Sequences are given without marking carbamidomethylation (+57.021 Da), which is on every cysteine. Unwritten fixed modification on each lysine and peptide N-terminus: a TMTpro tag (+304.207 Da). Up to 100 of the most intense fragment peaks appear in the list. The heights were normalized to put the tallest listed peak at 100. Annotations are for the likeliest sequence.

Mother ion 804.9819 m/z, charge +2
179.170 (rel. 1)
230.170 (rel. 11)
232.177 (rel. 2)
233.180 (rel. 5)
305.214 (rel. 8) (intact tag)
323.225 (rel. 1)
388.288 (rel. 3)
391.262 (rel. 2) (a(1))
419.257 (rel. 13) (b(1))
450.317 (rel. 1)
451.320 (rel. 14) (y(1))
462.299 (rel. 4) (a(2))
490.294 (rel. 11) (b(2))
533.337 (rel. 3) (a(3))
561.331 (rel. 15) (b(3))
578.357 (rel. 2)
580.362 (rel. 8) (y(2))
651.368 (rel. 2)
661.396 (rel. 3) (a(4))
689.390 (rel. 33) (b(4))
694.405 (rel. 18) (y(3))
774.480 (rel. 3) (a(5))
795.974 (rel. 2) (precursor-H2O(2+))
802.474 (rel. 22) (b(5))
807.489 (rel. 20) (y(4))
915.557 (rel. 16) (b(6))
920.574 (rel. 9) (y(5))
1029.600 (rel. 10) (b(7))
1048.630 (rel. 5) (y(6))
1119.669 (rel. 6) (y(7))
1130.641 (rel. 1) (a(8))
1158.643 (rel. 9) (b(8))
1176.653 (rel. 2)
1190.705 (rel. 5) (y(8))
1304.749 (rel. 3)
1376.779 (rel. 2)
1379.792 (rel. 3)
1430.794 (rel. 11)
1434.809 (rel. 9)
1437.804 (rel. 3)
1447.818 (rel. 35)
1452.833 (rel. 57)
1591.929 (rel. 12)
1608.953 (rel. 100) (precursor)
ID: NAAQILNEK
Probability correct: 0.99
Molecular formula: C58[13C]14H123N15[15N]4O21 | Error: +0.0 ppm | Bond coverage: 8 of 8 | Protein match: Nebulette isoform X1 (NEBL, A0A9F2NVJ8) | Precursor neutral mass: 1607.949 Da

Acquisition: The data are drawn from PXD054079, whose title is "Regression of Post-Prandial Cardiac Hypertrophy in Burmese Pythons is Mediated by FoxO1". Source organism: Python bivittatus. Protease: trypsin. Instrument for these spectra: Q Exactive HF-X. Where isotope peaks gave a fragment's charge, it was converted to its singly charged m/z.